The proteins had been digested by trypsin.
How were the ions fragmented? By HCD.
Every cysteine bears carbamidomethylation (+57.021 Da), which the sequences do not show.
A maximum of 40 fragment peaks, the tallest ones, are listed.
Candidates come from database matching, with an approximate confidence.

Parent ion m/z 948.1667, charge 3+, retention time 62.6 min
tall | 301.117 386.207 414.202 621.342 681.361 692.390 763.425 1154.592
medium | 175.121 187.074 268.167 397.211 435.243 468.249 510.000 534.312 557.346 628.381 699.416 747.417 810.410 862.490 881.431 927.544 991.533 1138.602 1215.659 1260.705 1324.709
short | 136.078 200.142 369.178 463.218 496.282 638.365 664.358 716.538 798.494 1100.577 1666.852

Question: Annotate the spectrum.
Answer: 175.12 y1 +R | 435.24 y3 +IM[+15.9949] | 534.31 y4 +V | 621.34 y5 +S | 692.39 y6 +A | 763.43 y7 +A | 862.49 y8 +V | 991.53 y9 +E | 1154.59 y10 +Y | 1324.71 y12 +GL | 1666.85 y16 | 187.07 b2 +GE | 301.12 b3 +N | 414.20 b4 +I | 681.36 b7 +PAV | 810.41 b8 +E | 881.43 b9 +A | 557.35 y5-CH4SO | 628.38 y6-CH4SO | 798.49 y8-CH4SO | 1260.71 y12-CH4SO | 386.21 a4 | 268.17 internal-PAV | 397.21 internal-PAVE | 468.25 internal-PAVEA | 136.08 imm(Y)

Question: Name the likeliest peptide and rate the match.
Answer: GENIPAVEAPVVADGVGLYEVAASVIM[+15.9949]R (confident)

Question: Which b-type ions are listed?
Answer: b2, b3, b4, b7, b8 and b9.

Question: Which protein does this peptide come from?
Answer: Butyrophilin subfamily 3 member A2 (BTN3A2, P78410), residues 184 to 211.

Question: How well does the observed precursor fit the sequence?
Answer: That is an error of +7.0 ppm, since the calculated m/z is 948.1600.